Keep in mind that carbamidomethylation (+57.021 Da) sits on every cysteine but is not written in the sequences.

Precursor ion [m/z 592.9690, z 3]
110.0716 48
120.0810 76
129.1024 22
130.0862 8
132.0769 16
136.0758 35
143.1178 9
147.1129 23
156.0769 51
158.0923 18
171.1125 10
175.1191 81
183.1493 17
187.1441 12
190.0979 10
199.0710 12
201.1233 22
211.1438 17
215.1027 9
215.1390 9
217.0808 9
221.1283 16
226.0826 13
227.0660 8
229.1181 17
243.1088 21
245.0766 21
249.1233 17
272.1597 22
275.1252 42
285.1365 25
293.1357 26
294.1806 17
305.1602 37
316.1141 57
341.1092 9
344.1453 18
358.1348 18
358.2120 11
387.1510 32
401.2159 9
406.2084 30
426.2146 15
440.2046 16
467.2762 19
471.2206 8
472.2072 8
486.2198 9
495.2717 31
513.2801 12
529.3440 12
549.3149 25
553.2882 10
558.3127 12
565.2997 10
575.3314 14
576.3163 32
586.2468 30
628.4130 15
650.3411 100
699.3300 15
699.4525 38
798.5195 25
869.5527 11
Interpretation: NQDLDIVDTIPLFHH
Probability: 99%
Mods: none; Monoisotopic mass: 1775.8842 Da; Error: +0.5 ppm; Matched intensity: 38%; Cleavages seen: 10 of 14; Protein match: ER membrane protein complex subunit 8/9 homolog (LOC118272549, A0A2H1VL28); Residues: 43-57; Organism: Spodoptera frugiperda; Measured neutral mass: 1775.885 Da; Specificity: one end was not made by the enzyme; Stretches of unproven order: N1-Q2, V7-I10
Matched peaks: 650.34 is y5 | 120.08 is F immonium | 156.08 is y1 | 110.07 is H immonium | 275.13 is y2-H2O | 495.27 is int PLFH | 586.25 is b5 | 293.14 is y2 | 243.11 is b2 | 344.15 is int DLD | 358.13 is b3 | 440.20 is y3 | 699.33 is b6 | 226.08 is b2-NH3 | 358.21 is int PLF | 553.29 is y4 | 341.11 is b3-NH3 | 472.21 is int QDLD | 471.22 is b4

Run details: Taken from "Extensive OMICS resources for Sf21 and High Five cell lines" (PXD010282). The study's record names Spodoptera frugiperda and Trichoplusia ni. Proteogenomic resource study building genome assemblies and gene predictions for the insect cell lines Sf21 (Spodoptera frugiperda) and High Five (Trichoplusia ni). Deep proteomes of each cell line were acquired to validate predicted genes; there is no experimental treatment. Conditions of this sample: strain: Sf21; material: cells; extract: tryptic peptides, high pH reversed-phase prefractionated; method: MaxQuant Andromeda peak list, HCD FTMS. Proteolysis: trypsin. Where isotope peaks gave a fragment's charge, it was converted to its singly charged m/z.